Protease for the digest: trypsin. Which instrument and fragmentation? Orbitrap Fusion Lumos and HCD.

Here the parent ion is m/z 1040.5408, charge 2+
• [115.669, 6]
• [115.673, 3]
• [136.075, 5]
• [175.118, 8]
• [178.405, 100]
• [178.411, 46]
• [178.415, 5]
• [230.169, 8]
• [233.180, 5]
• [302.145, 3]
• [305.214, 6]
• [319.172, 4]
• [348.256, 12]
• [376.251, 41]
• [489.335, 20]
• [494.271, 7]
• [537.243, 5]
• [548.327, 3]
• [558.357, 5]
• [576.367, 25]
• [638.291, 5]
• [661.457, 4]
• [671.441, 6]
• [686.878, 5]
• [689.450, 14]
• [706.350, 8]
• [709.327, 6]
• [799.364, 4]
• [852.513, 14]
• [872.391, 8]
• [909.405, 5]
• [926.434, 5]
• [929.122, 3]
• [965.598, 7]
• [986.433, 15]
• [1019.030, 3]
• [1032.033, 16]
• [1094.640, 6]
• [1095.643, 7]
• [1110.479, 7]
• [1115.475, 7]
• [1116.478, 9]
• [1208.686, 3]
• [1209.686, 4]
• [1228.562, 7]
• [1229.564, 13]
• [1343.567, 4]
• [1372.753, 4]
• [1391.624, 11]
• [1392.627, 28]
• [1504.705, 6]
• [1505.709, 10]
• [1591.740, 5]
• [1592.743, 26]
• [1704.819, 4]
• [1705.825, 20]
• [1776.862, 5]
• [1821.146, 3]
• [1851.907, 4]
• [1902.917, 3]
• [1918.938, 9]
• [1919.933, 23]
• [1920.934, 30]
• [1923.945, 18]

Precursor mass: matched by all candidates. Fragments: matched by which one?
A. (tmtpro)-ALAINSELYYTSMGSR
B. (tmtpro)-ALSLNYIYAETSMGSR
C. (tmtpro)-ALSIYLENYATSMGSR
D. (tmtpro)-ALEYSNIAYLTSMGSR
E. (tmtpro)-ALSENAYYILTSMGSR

Candidate C. Matched ions (b and y): 8 for A, 12 for B, 21 for C, 8 for D and 10 for E.

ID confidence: secure, 99%
Assignments: 175.118 (y1 +R) | 319.172 (y3 +GS) | 537.243 (y5 +SM) | 638.291 (y6 +T) | 709.327 (y7 +A) | 872.391 (y8 +Y) | 986.433 (y9 +N) | 1115.475 (y10 +E) | 1228.562 (y11 +L) | 1391.624 (y12 +Y) | 1504.705 (y13 +I) | 1591.740 (y14 +S) | 1704.819 (y15 +L) | 376.251 (b1 +(tmtpro)-A) | 489.335 (b2 +L) | 576.367 (b3 +S) | 689.450 (b4 +I) | 852.513 (b5 +Y) | 965.598 (b6 +L) | 1094.640 (b7 +E) | 1208.686 (b8 +N) | 302.145 (y3-NH3) | 558.357 (b3-H2O) | 671.441 (b4-H2O) | 348.256 (a1) | 661.457 (a4) | 1032.033 (precursor-NH3 2+) | 136.075 (Y immonium) | 305.214 (cleaved tag) | 1095.643 (b7 13C) | 1116.478 (y10 13C) | 1209.686 (b8 13C) | 1505.709 (y13 13C)